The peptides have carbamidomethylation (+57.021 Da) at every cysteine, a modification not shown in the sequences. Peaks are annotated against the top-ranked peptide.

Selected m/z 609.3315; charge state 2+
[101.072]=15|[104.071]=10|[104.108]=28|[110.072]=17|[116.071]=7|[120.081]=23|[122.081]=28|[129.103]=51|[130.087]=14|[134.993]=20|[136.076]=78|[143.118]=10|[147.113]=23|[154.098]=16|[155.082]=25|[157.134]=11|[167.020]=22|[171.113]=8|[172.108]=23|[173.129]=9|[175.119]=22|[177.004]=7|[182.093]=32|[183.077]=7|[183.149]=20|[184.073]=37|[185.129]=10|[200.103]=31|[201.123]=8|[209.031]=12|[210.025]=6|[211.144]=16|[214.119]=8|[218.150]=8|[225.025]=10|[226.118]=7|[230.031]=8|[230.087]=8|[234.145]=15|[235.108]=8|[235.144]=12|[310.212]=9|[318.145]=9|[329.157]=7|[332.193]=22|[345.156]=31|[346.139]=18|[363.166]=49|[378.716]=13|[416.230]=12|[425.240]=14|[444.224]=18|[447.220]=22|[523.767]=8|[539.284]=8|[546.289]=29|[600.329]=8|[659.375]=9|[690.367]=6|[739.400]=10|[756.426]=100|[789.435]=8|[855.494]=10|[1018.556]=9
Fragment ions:
y(1)	147.113
y(2)	218.150
y(3)	332.193
y(4)	447.220
y(5)	546.289
y(6)	659.375
y(7)	756.426
y(7)++	378.716
y(8)	855.494
y(9)	1018.556
b(2)	200.103
b(3)	363.166
y(1)-H2O	129.103
y(1)-NH3	130.087
y(2)-NH3	201.123
y(7)-NH3	739.400
b(2)-H2O	182.093
b(2)-NH3	183.077
b(3)-H2O	345.156
b(3)-NH3	346.139
b(4)-H2O	444.224
a(1)	101.072
a(2)	172.108
prec-H2O++	600.329
int(PI-CO)	183.149
int(PI)	211.144
int(AY)	235.108
int(VPI)	310.212
int(PIVD)	425.240
int(PIVDN)	539.284
Imm-Y	136.076
Peptide: QAYVPIVDNAK
How sure: 99%
Chemical formula: C55H88N14O17; Calculated mass: 1216.6452 Da; Precursor mass error: +2.7 ppm; Matched intensity: 62%; Backbone bonds with an ion: 9 of 10; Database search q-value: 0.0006; Order not shown by the fragments: Q1-A2

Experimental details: The sample originates from Macrostomum lignano. Experimental condition: strain: DV1. Digest: trypsin. Acquisition details: instrument Q Exactive, fragmentation HCD.